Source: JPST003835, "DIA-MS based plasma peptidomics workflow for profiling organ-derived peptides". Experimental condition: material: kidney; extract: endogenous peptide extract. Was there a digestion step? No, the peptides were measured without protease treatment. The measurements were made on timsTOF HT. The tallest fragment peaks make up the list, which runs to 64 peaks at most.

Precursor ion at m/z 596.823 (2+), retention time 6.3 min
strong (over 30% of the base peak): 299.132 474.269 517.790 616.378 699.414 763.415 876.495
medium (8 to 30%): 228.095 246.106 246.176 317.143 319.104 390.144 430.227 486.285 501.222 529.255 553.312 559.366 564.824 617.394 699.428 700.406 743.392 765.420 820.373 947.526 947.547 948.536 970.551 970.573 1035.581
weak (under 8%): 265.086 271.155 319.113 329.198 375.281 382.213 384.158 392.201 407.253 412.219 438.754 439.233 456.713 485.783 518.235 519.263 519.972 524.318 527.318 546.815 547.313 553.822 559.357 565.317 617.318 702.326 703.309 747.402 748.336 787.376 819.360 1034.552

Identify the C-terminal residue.
Lysine [K].

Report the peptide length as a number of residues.
12 residues long.

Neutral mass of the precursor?
Mass (neutral) 1191.631 Da, computed as (m/z − 1.00728) × 2.

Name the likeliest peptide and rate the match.
1) SASAIM[Oxidation]GNAKVK	confident

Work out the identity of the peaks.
{"559.357": "y5", "616.378": "y6", "763.415": "y7", "382.213": "y7++", "876.495": "y8", "438.754": "y8++", "947.526": "y9", "474.269": "y9++", "1034.552": "y10", "517.790": "y10++", "553.312": "y11++", "246.106": "b3", "317.143": "b4", "430.227": "b5", "748.336": "b8", "819.360": "b9", "699.414": "y7-CH4SO", "970.573": "y10-CH4SO", "485.783": "y10-CH4SO++", "228.095": "b3-H2O", "299.132": "b4-H2O", "412.219": "b5-H2O", "564.824": "prec-CH4SO++", "319.104": "int. M[Oxidation]GN", "390.144": "int. M[Oxidation]GNA"}